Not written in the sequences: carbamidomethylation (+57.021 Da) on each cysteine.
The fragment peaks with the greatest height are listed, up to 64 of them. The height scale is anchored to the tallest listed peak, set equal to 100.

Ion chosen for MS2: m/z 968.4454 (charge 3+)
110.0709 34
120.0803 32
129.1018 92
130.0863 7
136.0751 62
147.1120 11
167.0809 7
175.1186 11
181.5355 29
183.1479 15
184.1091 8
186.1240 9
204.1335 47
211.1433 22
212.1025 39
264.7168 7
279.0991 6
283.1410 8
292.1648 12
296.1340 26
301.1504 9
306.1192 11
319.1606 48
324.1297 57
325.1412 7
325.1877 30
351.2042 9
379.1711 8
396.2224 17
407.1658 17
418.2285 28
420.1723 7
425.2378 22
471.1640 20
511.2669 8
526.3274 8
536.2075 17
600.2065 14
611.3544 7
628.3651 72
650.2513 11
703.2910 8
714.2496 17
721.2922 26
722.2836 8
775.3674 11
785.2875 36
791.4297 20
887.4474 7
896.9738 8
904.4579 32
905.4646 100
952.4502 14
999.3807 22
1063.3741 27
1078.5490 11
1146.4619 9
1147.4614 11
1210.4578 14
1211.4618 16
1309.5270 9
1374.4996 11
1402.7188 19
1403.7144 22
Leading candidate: [Formyl]-GTHM[Oxidation]ENAYDFYKPNLASEYPLVDGK (probable, 85%)
Mods: formylation on the N-terminus and oxidation on M4 | Theoretical neutral mass: 2902.3120 Da | Mass error: +0.8 ppm | Share of listed intensity explained: 73% | Bond coverage: 14 of 24 | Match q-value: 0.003 | Protein: Hydroxymethylglutaryl-CoA synthase, mitochondrial (Hmgcs2, P54869) | Species: Mus musculus | Measured neutral mass: 2902.314 Da | Residues whose order the peaks leave open: G1-H3, Y8-D9, F10-K12, P13-L15, A16-E18, P20-L21
Peak labels: [(110.0709, "imm. H"), (120.0803, "imm. F"), (129.1018, "y1-H2O"), (130.0863, "y1-NH3"), (136.0751, "imm. Y"), (147.1120, "y1"), (183.1479, "PL-CO internal"), (184.1091, "PN-CO internal"), (186.1240, "y2-H2O"), (204.1335, "y2"), (211.1433, "PL internal"), (212.1025, "PN internal"), (279.0991, "YD internal"), (292.1648, "YK internal"), (296.1340, "a3"), (301.1504, "y3-H2O"), (306.1192, "b3-H2O"), (319.1606, "y3"), (324.1297, "b3"), (325.1877, "PNL internal"), (396.2224, "y7²⁺"), (407.1658, "b4-CH4SO"), (418.2285, "y4"), (425.2378, "PLVD internal"), (471.1640, "b4"), (536.2075, "b5-CH4SO"), (600.2065, "b5"), (628.3651, "y6"), (650.2513, "b6-CH4SO"), (714.2496, "b6"), (721.2922, "b7-CH4SO"), (785.2875, "b7"), (791.4297, "y7"), (999.3807, "b9-CH4SO"), (1063.3741, "b9"), (1078.5490, "y10"), (1402.7188, "y13"), (1403.7144, "y13 13C")]

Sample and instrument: Sampled organism(s): Mus musculus. Recorded for this sample: material: liver extracellular matrix scaffold; genotype: wild type (Mfap2+/+ littermate); treatment: carbon tetrachloride (CCl4) injection; time: 8 weeks of CCl4; extract: decellularized insoluble matrix, in-solution digest. Proteins were cut into peptides with trypsin. Peptides were fragmented with HCD and the spectra were recorded on LTQ Orbitrap Elite.